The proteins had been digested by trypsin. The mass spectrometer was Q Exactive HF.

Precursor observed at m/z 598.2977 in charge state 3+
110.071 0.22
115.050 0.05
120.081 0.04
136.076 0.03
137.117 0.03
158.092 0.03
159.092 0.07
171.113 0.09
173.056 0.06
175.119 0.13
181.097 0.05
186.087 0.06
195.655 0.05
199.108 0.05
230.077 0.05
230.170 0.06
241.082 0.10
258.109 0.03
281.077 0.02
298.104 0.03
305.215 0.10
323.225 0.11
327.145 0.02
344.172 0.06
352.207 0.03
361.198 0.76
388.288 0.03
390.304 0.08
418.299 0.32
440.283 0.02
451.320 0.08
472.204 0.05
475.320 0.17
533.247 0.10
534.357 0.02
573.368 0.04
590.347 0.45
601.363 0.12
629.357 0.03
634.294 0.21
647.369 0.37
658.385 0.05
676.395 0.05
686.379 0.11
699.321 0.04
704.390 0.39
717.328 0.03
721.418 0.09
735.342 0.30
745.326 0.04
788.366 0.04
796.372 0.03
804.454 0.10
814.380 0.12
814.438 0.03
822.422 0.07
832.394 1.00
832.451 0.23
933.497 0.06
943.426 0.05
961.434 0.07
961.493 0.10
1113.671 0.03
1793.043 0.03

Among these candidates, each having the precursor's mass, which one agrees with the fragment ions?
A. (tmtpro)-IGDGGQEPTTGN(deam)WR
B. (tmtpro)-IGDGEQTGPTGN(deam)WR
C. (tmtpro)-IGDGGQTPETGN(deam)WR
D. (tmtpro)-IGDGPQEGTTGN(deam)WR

Answer A: (tmtpro)-IGDGGQEPTTGN(deam)WR. Looking at matched b and y ions, we get 14 for A, 9 for B, 12 for C and 9 for D.

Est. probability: 99%
Assigned peaks:
| m/z | ion |
|---|---|
| 115.050 | int GG |
| 158.092 | y1-NH3 |
| 159.092 | immonium W |
| 171.113 | int PT-CO |
| 173.056 | int GD |
| 175.119 | y1 |
| 181.097 | int PT-H2O |
| 186.087 | int GQ |
| 199.108 | int PT |
| 230.077 | int GDG |
| 258.109 | int QE |
| 305.215 | cleaved tag |
| 344.172 | y2-NH3 |
| 361.198 | y2 |
| 390.304 | a1 |
| 418.299 | b1 |
| 472.204 | int PTTGN(deam) |
| 475.320 | b2 |
| 533.247 | y4 |
| 590.347 | b3 |
| 629.357 | b4-H2O |
| 634.294 | y5 |
| 647.369 | b4 |
| 676.395 | a5 |
| 686.379 | b5-H2O |
| 704.390 | b5 |
| 717.328 | y6-H2O |
| 735.342 | y6 |
| 804.454 | a6 |
| 814.380 | y7-H2O |
| 814.438 | b6-H2O |
| 832.394 | y7 |
| 832.451 | b6 |
| 933.497 | a7 |
| 943.426 | y8-H2O |
| 961.434 | y8 |
| 961.493 | b7 |